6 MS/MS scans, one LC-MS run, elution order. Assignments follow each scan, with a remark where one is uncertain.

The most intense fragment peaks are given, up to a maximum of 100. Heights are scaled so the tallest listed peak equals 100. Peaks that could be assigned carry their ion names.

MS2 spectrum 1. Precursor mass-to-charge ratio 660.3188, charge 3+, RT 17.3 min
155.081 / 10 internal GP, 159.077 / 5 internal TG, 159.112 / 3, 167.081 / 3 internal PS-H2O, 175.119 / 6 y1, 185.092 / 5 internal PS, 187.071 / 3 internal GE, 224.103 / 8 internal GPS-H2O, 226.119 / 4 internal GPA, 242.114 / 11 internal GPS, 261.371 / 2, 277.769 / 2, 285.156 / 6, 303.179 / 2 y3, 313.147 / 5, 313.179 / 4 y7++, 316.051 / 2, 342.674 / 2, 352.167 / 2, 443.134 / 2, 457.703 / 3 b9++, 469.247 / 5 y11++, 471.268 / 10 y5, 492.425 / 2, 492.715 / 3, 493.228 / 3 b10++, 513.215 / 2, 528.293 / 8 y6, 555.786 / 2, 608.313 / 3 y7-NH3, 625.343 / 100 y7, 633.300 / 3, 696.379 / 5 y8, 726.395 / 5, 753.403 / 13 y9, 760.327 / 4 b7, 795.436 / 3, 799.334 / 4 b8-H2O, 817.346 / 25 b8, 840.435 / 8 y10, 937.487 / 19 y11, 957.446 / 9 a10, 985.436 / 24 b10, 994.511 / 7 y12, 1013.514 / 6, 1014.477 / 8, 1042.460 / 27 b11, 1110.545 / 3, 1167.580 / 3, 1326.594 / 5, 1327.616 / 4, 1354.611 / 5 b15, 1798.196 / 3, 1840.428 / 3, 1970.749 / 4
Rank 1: [Carbamidomethyl]-SGDRGETGPAGPSGAPGPAGAR (65%); else something else (35%)

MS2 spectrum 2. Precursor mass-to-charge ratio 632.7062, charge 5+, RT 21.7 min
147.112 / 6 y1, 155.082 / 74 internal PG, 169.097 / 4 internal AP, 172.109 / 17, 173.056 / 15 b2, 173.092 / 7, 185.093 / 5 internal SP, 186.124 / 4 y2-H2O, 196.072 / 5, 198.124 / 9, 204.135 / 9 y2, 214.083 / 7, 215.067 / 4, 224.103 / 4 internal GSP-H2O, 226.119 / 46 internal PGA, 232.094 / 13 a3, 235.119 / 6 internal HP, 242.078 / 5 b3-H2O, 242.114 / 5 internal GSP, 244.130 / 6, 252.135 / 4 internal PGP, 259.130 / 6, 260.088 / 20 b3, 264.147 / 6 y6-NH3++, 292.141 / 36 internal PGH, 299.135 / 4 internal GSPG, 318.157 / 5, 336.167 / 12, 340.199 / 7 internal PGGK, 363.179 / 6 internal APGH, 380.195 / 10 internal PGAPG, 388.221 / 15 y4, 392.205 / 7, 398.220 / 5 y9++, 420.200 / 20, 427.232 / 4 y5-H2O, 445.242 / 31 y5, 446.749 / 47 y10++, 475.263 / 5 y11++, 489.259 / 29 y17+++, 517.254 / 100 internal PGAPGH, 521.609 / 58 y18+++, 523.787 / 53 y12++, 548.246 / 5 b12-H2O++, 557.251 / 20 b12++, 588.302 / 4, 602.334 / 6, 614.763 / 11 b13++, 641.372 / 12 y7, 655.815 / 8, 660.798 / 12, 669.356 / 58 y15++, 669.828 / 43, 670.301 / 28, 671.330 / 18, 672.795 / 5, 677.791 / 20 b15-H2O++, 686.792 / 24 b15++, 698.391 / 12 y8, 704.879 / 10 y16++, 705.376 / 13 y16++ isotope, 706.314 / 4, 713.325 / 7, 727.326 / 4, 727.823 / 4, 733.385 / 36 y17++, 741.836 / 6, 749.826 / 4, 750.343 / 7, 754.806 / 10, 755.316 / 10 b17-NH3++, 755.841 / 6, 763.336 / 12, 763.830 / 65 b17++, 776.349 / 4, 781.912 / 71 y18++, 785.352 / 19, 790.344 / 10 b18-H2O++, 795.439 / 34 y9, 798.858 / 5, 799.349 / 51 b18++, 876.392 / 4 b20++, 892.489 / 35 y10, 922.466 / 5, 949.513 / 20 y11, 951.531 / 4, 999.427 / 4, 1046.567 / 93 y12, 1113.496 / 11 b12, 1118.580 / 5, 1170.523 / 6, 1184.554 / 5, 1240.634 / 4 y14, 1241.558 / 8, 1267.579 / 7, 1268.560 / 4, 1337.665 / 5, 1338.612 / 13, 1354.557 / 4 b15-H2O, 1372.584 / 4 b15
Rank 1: DGSPGGKGDRGEN[Deamidated]GSPGAPGAPGHPGPPGPVGPSGK (98%)
PTMs: deamidation on N13 | Source protein: Collagen alpha-1(III) chain (Col3a1, P08121) | Position in protein: 1024-1059

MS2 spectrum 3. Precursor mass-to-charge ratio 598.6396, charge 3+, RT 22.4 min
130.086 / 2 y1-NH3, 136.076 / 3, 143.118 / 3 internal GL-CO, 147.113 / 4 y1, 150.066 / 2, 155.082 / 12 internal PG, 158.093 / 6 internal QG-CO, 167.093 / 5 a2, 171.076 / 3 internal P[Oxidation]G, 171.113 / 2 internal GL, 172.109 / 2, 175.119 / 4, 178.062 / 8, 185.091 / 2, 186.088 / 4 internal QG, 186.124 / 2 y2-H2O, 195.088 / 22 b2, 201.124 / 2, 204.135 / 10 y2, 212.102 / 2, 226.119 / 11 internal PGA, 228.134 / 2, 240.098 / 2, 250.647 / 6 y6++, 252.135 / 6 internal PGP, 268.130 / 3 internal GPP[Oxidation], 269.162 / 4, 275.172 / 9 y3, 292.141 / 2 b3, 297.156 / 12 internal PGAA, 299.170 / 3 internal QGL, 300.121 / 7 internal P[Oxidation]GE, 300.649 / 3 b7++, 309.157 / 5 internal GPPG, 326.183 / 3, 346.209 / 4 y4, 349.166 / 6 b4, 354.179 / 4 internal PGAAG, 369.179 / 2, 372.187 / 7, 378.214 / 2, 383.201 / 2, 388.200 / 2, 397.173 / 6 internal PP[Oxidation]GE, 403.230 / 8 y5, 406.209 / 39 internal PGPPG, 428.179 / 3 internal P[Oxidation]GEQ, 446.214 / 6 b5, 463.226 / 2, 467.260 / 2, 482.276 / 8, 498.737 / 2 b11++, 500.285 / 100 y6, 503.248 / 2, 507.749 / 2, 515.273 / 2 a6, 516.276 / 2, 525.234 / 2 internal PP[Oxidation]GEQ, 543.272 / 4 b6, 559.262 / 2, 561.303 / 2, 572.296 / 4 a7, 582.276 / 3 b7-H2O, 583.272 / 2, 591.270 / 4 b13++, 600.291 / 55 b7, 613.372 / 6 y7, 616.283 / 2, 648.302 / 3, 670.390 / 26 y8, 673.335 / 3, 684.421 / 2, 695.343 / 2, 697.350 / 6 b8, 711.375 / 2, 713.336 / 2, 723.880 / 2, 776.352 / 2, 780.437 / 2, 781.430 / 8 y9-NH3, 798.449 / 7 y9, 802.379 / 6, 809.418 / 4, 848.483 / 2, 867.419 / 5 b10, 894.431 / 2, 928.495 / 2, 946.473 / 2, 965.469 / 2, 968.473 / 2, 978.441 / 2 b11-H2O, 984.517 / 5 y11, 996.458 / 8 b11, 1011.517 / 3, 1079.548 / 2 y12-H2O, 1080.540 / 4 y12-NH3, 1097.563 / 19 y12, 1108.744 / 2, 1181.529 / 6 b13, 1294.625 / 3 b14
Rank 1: GHPGPPGPP[Oxidation]GEQGLPGAAGK (75%); else something else (25%)

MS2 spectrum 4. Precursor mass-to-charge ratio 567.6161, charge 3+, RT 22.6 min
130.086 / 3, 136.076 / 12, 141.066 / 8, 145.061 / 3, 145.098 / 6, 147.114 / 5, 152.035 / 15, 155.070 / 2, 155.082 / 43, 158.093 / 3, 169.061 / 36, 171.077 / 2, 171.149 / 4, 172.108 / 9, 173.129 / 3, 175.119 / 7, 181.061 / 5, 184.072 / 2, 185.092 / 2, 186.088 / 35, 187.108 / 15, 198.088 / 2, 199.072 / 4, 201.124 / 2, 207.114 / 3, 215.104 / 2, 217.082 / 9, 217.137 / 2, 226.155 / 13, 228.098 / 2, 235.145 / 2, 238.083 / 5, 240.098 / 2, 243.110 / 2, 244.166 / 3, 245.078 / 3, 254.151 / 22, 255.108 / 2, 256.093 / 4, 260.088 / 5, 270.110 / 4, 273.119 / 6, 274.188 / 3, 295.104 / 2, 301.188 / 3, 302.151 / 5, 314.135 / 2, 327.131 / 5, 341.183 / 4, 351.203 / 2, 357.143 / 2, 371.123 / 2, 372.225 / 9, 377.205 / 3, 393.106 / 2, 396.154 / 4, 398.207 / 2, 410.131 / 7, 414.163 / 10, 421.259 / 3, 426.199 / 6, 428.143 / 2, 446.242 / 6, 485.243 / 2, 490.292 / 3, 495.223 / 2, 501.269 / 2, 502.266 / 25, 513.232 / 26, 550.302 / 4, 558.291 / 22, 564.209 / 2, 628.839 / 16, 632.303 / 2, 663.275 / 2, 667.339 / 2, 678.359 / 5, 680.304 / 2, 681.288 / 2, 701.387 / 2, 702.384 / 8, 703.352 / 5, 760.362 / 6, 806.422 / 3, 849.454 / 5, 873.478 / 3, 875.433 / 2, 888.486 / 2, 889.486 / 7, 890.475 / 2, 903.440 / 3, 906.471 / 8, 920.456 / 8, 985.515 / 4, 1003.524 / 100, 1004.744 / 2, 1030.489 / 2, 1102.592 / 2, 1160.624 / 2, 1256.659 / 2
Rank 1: unidentified

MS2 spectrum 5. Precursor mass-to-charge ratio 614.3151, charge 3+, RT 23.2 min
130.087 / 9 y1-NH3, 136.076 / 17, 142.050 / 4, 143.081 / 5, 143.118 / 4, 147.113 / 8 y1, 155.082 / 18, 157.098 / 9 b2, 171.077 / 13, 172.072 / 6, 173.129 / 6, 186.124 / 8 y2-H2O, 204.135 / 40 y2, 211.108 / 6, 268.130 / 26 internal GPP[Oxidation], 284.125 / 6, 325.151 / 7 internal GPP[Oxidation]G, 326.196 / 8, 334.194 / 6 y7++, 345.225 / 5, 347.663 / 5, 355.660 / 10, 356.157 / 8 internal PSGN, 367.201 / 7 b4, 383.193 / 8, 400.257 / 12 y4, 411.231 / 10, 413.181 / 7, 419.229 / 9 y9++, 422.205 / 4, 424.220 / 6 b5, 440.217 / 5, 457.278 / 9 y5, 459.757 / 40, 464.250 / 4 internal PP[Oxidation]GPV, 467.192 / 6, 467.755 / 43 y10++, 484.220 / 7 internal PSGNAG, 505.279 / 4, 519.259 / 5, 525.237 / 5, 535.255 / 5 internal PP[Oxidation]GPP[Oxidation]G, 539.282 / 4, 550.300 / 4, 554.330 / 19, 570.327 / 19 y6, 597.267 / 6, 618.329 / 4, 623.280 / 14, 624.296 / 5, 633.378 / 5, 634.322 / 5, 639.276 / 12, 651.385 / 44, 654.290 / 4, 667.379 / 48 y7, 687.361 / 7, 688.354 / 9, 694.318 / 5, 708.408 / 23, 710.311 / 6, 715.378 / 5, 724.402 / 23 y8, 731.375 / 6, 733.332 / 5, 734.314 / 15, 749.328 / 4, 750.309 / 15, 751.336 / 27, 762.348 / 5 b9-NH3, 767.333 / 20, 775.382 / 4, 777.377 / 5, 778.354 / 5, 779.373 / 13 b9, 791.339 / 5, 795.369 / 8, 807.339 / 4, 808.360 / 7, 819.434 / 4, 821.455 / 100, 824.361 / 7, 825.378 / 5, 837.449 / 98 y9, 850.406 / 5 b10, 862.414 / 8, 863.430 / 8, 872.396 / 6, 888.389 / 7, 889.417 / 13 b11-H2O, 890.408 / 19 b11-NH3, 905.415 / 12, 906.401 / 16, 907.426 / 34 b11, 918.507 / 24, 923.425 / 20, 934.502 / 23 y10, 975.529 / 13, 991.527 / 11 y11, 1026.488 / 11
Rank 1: VGPP[Oxidation]GPSGNAGPP[Oxidation]GPP[Oxidation]GPVGK (60%); else something else (40%)

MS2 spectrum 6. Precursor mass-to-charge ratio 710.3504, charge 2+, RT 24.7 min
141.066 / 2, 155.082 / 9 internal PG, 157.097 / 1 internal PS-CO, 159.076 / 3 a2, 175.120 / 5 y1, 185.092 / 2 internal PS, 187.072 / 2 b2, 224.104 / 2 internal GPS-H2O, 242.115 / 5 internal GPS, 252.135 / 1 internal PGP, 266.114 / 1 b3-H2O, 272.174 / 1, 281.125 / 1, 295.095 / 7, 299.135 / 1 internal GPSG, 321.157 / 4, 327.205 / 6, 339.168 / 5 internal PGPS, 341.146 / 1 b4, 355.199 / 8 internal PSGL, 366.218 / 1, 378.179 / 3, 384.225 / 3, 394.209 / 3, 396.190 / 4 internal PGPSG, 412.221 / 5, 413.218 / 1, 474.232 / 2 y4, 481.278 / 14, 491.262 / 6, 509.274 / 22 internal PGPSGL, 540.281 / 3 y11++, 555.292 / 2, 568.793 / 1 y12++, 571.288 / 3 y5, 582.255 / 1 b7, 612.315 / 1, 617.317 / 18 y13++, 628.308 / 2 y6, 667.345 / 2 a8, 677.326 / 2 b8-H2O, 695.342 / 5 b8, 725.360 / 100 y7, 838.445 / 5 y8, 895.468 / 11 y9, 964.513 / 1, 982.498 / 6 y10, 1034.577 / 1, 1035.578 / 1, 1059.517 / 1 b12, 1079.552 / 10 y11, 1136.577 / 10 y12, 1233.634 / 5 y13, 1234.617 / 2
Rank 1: GEPGPSGLPGPP[Oxidation]GER (70%); else something else (30%)

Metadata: Organism of origin: Mus musculus. The protease used was trypsin. Mass spectrometer: Q Exactive. Fragmentation method: HCD.